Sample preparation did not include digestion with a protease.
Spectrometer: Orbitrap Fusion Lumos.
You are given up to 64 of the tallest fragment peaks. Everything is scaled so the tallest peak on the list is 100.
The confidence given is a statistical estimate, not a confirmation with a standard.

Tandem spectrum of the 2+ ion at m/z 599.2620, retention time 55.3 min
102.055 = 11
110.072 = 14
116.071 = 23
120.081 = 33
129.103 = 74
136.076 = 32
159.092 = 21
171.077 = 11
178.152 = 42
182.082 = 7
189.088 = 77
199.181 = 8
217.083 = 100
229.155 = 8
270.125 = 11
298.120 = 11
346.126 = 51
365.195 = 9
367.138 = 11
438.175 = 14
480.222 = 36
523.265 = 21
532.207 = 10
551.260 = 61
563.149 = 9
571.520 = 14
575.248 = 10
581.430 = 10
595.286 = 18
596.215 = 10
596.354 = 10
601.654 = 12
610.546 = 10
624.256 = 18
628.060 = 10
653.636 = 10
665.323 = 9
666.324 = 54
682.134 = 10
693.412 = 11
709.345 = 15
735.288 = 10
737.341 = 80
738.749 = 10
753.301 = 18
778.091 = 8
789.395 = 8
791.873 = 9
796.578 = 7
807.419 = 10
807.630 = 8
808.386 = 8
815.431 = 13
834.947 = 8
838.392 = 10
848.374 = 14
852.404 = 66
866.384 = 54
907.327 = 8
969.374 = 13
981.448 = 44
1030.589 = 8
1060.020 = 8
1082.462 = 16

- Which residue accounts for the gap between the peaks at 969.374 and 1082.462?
  Gap: 113.088 | Match: leucine or isoleucine (L/I) | Residue mass: 113.084

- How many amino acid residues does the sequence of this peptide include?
  Residues: 10.

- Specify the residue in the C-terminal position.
  The residue is proline (P).

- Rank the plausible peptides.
  1. SEEWADNHLP: firm

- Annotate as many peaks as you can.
  y1 116.07
y2 229.16
y5 595.29
y6 666.32
y7 852.40
y8 981.45
b2 217.08
b3 346.13
b4 532.21
b8 969.37
b9 1082.46
a2 189.09
int(NHL) 365.20
int(DNH) 367.14
int(ADNH) 438.18
int(DNHL) 480.22
immonium E 102.06
immonium H 110.07
immonium W 159.09